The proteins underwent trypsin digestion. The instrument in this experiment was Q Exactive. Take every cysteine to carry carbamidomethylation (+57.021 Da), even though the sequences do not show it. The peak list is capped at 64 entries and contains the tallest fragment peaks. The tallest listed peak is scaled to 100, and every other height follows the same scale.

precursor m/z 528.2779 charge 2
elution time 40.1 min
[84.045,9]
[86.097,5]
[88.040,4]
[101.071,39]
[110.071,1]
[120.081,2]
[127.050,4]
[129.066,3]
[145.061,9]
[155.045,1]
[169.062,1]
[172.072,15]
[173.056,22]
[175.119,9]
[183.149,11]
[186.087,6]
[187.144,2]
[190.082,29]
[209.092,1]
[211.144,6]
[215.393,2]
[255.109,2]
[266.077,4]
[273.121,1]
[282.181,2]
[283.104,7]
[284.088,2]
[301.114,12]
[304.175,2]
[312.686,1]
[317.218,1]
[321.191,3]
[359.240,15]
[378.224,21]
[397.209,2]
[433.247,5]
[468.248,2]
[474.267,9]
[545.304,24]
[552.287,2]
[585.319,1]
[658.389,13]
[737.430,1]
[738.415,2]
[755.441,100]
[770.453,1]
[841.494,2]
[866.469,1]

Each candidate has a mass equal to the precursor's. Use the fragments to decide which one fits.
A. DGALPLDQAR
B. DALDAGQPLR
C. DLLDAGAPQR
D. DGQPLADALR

Choice D (DGQPLADALR). Matches among the b and y ions: 2 for A, 2 for B, 1 for C and 9 for D.

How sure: 99%
Fragment matches:
y_1	175.12
y_3	359.24
y_4	474.27
y_5	545.30
y_6	658.39
y_7	755.44
y_7(2+)	378.22
b_2	173.06
b_3	301.11
y_7-H2O	737.43
y_7-NH3	738.42
y_8-NH3	866.47
y_8-H2O(2+)	433.25
b_2-H2O	155.05
b_3-H2O	283.10
b_3-NH3	284.09
a_1	88.04
a_2	145.06
a_3	273.12
int(PL-CO)	183.15
int(GQ)	186.09
int(PL)	211.14
int(PLA)	282.18
int(PLAD)	397.21
int(PLADA)	468.25
Imm-Q-NH3	84.05
Imm-L/I	86.10
Imm-Q	101.07